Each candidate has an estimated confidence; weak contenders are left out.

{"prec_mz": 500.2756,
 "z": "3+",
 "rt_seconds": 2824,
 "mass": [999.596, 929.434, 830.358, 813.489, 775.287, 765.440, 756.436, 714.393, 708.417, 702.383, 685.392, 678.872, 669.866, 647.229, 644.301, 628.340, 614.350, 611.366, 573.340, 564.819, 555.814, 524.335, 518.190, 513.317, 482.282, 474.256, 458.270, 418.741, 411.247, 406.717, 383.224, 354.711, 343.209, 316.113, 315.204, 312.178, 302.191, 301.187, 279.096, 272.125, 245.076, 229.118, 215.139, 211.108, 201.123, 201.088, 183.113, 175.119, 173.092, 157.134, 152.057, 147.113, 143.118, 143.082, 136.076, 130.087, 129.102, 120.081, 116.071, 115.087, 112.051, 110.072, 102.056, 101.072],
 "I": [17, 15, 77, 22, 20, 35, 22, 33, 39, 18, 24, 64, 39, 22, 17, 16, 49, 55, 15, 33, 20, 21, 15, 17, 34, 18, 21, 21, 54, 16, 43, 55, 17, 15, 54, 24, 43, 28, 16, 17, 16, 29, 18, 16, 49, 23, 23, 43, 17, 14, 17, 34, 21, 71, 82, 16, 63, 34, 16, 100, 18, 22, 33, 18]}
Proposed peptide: AAEVESVKEQLPAK (confidence 99%)
PTMs: none; Chemical formula: C65H111N17O23; Calculated monoisotopic mass: 1497.8039 Da; Precursor mass error: +0.7 ppm; Share of listed intensity explained: 38%; Bonds covered: 9 of 13; Residues the ladder does not order: S6-V7, E9-L11, P12-A13
Annotated peaks:
- 101.07: Imm-Q
- 102.06: Imm-E
- 115.09: a2
- 129.10: y1-18
- 130.09: y1-17
- 143.08: b2
- 147.11: y1
- 201.12: y2-17
- 272.13: b3
- 315.20: y3
- 555.81: y10-18(2+)
- 564.82: y10(2+)
- 614.35: y11(2+)
- 669.87: y12-18(2+)
- 678.87: y12(2+)
- 685.39: y6
- 714.39: y13(2+)
- 813.49: y7
- 999.60: y9
Apparently also in the isolation window: QEYDEAGPSIVHR (3+), giving y1 175.12, y2 312.18, y3 411.25, y4 524.34, y5 611.37, y6 708.42, y7 765.44

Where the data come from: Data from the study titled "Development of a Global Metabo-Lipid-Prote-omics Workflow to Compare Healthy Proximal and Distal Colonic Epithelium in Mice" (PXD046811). The origin of the sample is Mus musculus. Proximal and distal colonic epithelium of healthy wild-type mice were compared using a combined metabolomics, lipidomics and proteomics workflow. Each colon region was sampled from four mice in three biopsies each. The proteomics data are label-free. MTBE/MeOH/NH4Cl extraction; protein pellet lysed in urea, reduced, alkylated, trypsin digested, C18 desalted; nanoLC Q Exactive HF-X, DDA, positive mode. Sample conditions: genotype: wild type; health: healthy. Protein cleavage by trypsin. The measurements used Q Exactive HF-X as the mass spectrometer and HCD for fragmentation.